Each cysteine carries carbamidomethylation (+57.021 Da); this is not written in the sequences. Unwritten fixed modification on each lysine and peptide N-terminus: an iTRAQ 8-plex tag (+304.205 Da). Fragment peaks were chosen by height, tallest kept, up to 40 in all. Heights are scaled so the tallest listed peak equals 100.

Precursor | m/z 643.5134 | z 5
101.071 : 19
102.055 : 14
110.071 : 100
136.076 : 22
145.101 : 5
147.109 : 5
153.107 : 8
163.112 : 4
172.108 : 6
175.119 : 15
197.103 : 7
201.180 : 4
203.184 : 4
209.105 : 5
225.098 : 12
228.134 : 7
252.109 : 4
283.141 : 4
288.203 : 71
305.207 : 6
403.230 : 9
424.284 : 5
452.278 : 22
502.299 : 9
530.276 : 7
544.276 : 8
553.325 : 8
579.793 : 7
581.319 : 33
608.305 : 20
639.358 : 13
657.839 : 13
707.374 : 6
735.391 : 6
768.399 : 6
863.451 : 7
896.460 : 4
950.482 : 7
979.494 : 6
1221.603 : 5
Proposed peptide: FEPGQSHAGVVQYSHNQM(ox)QEHVDLR
How sure: 99%
Monoisotopic mass: 3212.5364 Da; Error: -1.8 ppm; Share of listed intensity explained: 89%; Cleavages seen: 17 of 24; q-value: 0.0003; Measured neutral mass: 3212.531 Da; Residues the ladder does not order: P3-G4, Q12-M18
Assigned peaks: 101.071: immonium Q | 102.055: immonium E | 110.071: immonium H | 136.076: immonium Y | 175.119: y_1 | 197.103: int(SH-CO) | 225.098: int(SH) | 228.134: int(VQ) | 252.109: int(HN) | 283.141: int(PGQ) | 288.203: y_2 | 403.230: y_3 | 424.284: a_1 | 452.278: b_1 | 502.299: y_4 | 544.276: b_7++ | 553.325: a_2 | 579.793: b_8++ | 581.319: b_2 | 608.305: b_9++ | 639.358: y_5 | 657.839: b_10++ | 707.374: b_11++ | 735.391: b_4 | 768.399: y_6 | 863.451: b_5 | 896.460: y_7 | 950.482: b_6 | 979.494: y_8-CH4SO

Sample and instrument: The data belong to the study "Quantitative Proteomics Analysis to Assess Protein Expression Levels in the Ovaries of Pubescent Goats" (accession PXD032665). The sample was prepared from Capra hircus. Experimental condition: strain: Anhui white goat; material: ovary; itraq mix: prepubertal and pubertal ovaries. Proteolytic enzyme: trypsin. For these measurements the instrument was Q Exactive HF.